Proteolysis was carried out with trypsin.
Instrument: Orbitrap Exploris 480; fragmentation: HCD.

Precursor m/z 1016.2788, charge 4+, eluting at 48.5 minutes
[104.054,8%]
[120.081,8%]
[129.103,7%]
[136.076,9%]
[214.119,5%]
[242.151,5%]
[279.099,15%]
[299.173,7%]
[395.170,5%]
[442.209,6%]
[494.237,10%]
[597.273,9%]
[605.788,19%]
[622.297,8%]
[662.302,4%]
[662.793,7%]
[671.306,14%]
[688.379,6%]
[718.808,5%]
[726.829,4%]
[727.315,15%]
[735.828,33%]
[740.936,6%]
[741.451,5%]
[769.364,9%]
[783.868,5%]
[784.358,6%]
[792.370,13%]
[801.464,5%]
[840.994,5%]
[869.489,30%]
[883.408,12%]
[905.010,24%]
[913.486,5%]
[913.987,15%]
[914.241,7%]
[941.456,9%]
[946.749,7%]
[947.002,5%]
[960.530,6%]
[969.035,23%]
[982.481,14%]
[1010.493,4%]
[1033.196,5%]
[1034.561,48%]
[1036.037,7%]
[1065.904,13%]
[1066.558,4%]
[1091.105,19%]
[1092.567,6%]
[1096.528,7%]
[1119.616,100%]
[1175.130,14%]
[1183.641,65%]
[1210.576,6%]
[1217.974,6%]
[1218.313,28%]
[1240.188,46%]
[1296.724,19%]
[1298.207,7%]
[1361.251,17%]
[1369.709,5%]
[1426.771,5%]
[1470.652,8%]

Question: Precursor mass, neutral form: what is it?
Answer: First m/z − 1.00728, then × 4: 4061.086 Da.

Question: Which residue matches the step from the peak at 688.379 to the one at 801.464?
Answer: The interval measures 113.085 and matches leucine or isoleucine (L/I), residue mass 113.084.

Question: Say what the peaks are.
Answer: 688.379 [y7]; 801.464 [y8 +L]; 740.936 [y14(2+)]; 869.489 [y17(2+) +GAE]; 905.010 [y18(2+) +A]; 969.035 [y19(2+) +Q]; 1034.561 [y20(2+) +M]; 1091.105 [y21(2+) +I]; 1119.616 [y22(2+) +G]; 1183.641 [y23(2+) +Q]; 1240.188 [y24(2+) +I]; 1296.724 [y25(2+) +I]; 1361.251 [y26(2+) +E]; 1426.771 [y27(2+) +M]; 395.170 [b4]; 494.237 [b5 +V]; 622.297 [b7 +GA]; 769.364 [b8 +F]; 883.408 [b9 +N]; 442.209 [b9(2+)]; 982.481 [b10 +V]; 1096.528 [b11 +N]; 1210.576 [b12 +N]; 605.788 [b12(2+)]; 671.306 [b13(2+) +M]; 1470.652 [b14 +E]; 735.828 [b14(2+)]; 792.370 [b15(2+) +I]; 941.456 [b18(2+) +IQG]; 960.530 [y19-NH3(2+)]; 1175.130 [y23-NH3(2+)]; 597.273 [b12-NH3(2+)]; 662.302 [b13-H2O(2+)]; 662.793 [b13-NH3(2+)]; 726.829 [b14-H2O(2+)]; 727.315 [b14-NH3(2+)]; 783.868 [b15-NH3(2+)]; 214.119 [NV internal]; 242.151 [IQ internal]; 299.173 [IQG internal]; 104.054 [imm(M)]; 120.081 [imm(F)]

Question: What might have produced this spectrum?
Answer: EGHAVGAFNVNNMEIIQGIMQAGAEERAPLILQVSAGAR [0.98]

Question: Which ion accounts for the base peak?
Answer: Peak at m/z 1119.616, assigned y22(2+): the last 22 residues (GIMQAGAEERAPLILQVSAGAR), charge 2+.

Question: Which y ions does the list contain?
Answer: y7, y8, y14, y17, y18, y19, y20, y21, y22, y23, y24, y25, y26 and y27.

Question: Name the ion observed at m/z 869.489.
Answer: The peak at m/z 869.489 is the ion y17(2+), which here means the last 17 residues (GAEERAPLILQVSAGAR), charge 2+.